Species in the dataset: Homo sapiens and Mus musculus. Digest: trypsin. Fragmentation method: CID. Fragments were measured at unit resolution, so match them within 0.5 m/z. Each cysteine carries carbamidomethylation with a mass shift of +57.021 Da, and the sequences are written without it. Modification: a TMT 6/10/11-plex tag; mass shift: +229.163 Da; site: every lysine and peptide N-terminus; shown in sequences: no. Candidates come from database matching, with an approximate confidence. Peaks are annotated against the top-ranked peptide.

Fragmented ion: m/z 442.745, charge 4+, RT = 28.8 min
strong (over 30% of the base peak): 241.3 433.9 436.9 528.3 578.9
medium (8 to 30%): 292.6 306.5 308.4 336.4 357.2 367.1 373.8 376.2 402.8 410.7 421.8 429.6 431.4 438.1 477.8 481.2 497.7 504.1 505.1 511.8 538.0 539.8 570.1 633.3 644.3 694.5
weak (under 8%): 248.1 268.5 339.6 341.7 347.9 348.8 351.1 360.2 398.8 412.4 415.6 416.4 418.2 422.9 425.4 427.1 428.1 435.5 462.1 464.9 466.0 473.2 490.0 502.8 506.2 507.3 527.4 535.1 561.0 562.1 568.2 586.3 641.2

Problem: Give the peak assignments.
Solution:
mz,ion
376.2,y1 +K
505.1,y2 +E
633.3,y3 +Q
477.8,y6++ +AHL
528.3,y7++ +T
578.9,y8++ +T
644.3,y9++ +M
367.1,b1 +H
481.2,b2 +N
241.3,b2++
306.5,b3++ +M
357.2,b4++ +T
511.8,b7++ +TAH
568.2,b8++ +L
506.2,y2 isotope

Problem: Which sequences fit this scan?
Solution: HNMTTAHLQEK - 0.99

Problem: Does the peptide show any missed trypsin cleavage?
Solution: Missed cleavages: none.